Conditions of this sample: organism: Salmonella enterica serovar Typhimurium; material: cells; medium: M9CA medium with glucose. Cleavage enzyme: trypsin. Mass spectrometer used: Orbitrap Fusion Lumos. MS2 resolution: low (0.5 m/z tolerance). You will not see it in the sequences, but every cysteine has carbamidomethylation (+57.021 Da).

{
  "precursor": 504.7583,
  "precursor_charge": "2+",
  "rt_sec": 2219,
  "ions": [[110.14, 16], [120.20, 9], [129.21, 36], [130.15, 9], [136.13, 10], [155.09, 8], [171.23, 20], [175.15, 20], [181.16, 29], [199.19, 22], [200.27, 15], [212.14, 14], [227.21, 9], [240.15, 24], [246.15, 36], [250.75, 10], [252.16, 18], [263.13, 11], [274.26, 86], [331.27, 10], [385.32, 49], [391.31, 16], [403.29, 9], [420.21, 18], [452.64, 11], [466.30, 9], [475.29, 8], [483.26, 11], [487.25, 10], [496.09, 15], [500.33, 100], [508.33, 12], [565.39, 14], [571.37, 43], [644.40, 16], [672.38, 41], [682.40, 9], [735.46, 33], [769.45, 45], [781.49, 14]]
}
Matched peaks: 175.15 -> y1 +R, 274.26 -> y2 +V, 403.29 -> y3 +E, 500.33 -> y4 +P, 250.75 -> y4++, 571.37 -> y5 +A, 672.38 -> y6 +T, 769.45 -> y7 +P, 385.32 -> y7++, 240.15 -> b2 +[Gln->pyro-Glu]-QQ, 735.46 -> b7, 483.26 -> y4-NH3, 420.21 -> b4-H2O, 212.14 -> a2, 496.09 -> prec-H2O++
Matches:
- [Gln->pyro-Glu]-QQPTAPEVR, 0.99
Molecular formula: C43H69N13O15
Share of listed intensity explained: 58%
Cleavages seen: 7 of 8
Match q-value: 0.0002
Neutral mass: 1007.502 Da
Order not fixed by the main ion series: Q1-Q2